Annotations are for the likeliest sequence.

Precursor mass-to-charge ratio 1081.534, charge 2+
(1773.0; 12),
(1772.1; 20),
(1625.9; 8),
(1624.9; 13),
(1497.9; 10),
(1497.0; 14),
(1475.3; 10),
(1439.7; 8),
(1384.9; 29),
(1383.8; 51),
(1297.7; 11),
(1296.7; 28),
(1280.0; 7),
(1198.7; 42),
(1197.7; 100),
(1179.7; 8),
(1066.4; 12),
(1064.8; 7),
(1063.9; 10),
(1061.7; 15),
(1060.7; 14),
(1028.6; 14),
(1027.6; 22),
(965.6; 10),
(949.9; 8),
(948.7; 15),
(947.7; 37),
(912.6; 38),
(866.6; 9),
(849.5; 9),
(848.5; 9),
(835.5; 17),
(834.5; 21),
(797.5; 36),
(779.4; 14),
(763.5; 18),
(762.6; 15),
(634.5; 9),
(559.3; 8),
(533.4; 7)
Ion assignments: y4 = 533.4, y5 +T = 634.5, y6 +Y = 797.5, y7 +D = 912.6, y8 +D = 1027.6, y10 +LG = 1197.7, y11 +V = 1296.7, y12 +S = 1383.8, y13 +L = 1497.0, y15 +GA = 1624.9, y16 +F = 1772.1, b8 = 866.6, b9 +V = 965.6, y10-H2O = 1179.7, y11-NH3 = 1280.0, b7-NH3 = 762.6, b8-H2O = 848.5, b8-NH3 = 849.5, b9-H2O = 947.7, b10-H2O = 1060.7, b10-NH3 = 1061.7, b7 or y6-H2O = 779.4, b9-H2O+i = 948.7, y8+i = 1028.6, y10+i = 1198.7, y11+i = 1297.7, y12+i = 1384.9, y13+i = 1497.9, y15+i = 1625.9, y16+i = 1773.0
Peptide call: NYIFGALSVLGDDYTNMLR
P(correct): 99%
Other possibilities: none found
Modified residues: none | Protein: Oligopeptidase F (pepF, A0A0H3KGB8) | Protein's organism: Staphylococcus aureus

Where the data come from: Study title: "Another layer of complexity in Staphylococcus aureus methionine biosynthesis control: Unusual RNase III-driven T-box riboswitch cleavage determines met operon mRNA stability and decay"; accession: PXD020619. Sampled organism(s): Staphylococcus aureus subsp. aureus str. Newman. Sample details: strain: Newman; material: cells; medium: chemically defined medium without methionine; treatment: methionine addition after methionine deprivation; dose: 10 mM methionine; time: 60 min after methionine addition; method: Orbitrap Elite, label-free. Protein cleavage by trypsin. For these spectra the fragmentation method was CID. MS2 resolution: low (0.5 m/z tolerance).